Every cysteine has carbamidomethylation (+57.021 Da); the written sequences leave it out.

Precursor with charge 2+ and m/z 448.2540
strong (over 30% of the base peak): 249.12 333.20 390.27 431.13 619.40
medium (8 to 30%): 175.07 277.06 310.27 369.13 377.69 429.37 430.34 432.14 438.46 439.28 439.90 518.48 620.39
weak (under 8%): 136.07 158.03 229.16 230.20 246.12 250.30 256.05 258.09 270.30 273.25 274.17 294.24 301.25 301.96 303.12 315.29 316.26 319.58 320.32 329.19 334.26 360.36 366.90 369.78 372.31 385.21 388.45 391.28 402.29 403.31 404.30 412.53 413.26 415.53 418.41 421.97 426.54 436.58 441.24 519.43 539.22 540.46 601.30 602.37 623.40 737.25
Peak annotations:
175.07: y1
246.12: y2
303.12: y3
390.27: y4
518.48: y5
619.40: y6
310.27: y6 2+
277.06: b2
229.16: y2-NH3
601.30: y6-H2O
602.37: y6-NH3
249.12: a2
439.28: parent-H2O 2+
391.28: y4 13C
519.43: y5 13C
620.39: y6 13C
Sequence: YITKSGAR
Certainty: almost certain
PTMs: none
Calculated monoisotopic mass: 894.4923 Da
Mass error: +1.3 ppm
Bonds covered: 6 of 7
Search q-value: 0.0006
Organism: Mus musculus
Measured neutral mass: 894.493 Da
Residues the ladder does not order: Y1-I2

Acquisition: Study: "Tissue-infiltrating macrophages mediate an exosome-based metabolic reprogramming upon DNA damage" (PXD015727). The sample material stems from Mus musculus. Sample details: run type: fraction series; material: bone marrow-derived macrophage conditioned medium; medium: serum-free medium; time: 24 hours culture; extract: SDS-PAGE gel slices, in-gel trypsin digest. Digestion of the proteins employed trypsin. Instrument for these spectra: LTQ Orbitrap. MS2 resolution: low (0.5 m/z tolerance).